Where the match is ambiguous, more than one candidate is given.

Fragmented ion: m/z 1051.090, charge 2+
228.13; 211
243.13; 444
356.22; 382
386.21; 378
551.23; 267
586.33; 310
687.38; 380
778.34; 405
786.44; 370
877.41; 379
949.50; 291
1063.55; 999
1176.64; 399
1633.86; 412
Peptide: ELLLQTNLINYVTSIRPN
Estimated probability: 0.99
Modified residues: none | Formula: C94H157N25O29 | Theoretical neutral mass: 2100.1579 Da | Bond coverage: 9 of 17 | From protein: Ryanodine receptor 1 (Ryr1, E9PZQ0) | Taxon: Mus musculus | Measured neutral mass: 2100.165 Da | Specificity: one end was not made by the enzyme
Fragment ions: [(228.13, "NL internal"), (243.13, "b2"), (356.22, "b3"), (386.21, "y3"), (586.33, "y5"), (687.38, "y6"), (786.44, "y7"), (949.50, "y8"), (1063.55, "y9"), (1176.64, "y10")]

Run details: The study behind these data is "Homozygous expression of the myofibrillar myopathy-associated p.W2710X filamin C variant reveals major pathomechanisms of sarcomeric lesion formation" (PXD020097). The biological source of the sample is Mus musculus. Sample details: material: soleus muscle fiber sarcoplasm, laser-microdissected; extract: tryptic digest. The enzyme used for digestion was trypsin. Mass spectrometer used: Q Exactive.